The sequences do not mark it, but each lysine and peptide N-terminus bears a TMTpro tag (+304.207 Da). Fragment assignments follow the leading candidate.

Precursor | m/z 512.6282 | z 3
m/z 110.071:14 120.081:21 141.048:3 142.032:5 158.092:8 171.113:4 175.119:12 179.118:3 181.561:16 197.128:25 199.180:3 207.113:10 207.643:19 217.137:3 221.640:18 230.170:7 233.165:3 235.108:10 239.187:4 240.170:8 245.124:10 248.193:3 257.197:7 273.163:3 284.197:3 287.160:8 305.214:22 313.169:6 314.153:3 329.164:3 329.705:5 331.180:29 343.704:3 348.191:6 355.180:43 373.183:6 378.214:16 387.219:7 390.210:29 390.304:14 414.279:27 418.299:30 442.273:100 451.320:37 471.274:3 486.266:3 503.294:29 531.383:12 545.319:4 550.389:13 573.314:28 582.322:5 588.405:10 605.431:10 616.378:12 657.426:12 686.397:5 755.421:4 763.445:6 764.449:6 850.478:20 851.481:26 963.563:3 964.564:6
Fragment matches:
| m/z | ion |
|---|---|
| 110.071 | immonium H |
| 120.081 | immonium F |
| 158.092 | y1-17 |
| 171.113 | int(LG) |
| 175.119 | y1 |
| 207.113 | int(SF-28) |
| 221.640 | b1^2 |
| 235.108 | int(SF) |
| 245.124 | y2-17 |
| 284.197 | int(LLG) |
| 287.160 | b2^2 |
| 305.214 | intact tag |
| 343.704 | b3^2 |
| 348.191 | int(ISF) |
| 373.183 | y4-17 |
| 378.214 | b4-18^2 |
| 387.219 | b4^2 |
| 390.210 | y4 |
| 414.279 | a1 |
| 442.273 | b1 |
| 486.266 | y5-17 |
| 503.294 | y5 |
| 545.319 | a2 |
| 573.314 | b2 |
| 616.378 | y6 |
| 686.397 | b3 |
| 755.421 | b4-18 |
| 763.445 | y7 |
| 850.478 | y8 |
| 963.563 | y9 |
Call: HMISFLLGASR, high
Mods: only the fixed ones
Calculated mass: 1534.8615 Da
Mass error: +0.9 ppm
Share of listed intensity explained: 54%
Source protein: Ubiquitin carboxyl-terminal hydrolase 24 (USP24, Q9UPU5)
Position in protein: 2311-2321
Species: Homo sapiens

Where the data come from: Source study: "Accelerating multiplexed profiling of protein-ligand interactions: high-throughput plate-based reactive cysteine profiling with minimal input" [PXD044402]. This sample is of Homo sapiens origin. The sample: strain: HEK293T; material: cell lysate; extract: DBIA-labelled cysteine peptides, streptavidin enrichment. The sample was digested using trypsin. Fragment spectra were generated by HCD and measured on Orbitrap Eclipse.